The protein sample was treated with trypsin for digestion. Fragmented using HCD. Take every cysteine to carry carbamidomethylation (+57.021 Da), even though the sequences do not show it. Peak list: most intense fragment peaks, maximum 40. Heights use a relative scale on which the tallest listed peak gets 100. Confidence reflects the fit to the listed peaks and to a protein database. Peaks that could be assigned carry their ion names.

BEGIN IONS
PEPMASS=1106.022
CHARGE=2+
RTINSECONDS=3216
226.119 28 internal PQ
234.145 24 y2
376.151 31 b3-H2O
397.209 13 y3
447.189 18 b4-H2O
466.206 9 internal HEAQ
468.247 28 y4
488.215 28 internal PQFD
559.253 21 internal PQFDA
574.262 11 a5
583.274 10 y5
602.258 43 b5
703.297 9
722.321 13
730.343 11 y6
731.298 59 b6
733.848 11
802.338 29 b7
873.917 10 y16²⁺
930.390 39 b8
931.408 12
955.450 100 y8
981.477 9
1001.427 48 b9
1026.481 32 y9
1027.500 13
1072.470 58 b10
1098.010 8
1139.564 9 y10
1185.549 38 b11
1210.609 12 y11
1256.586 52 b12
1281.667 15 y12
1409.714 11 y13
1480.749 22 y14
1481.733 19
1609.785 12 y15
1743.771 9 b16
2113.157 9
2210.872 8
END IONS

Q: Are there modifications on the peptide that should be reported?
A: Yes. Mods: acetylation on the N-terminus.

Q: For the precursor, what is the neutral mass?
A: 2210.029 Da, i.e. (m/z − 1.00728) × 2.

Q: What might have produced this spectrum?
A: (ac)-SYTAHEAQAALAPQFDAYSK (99%)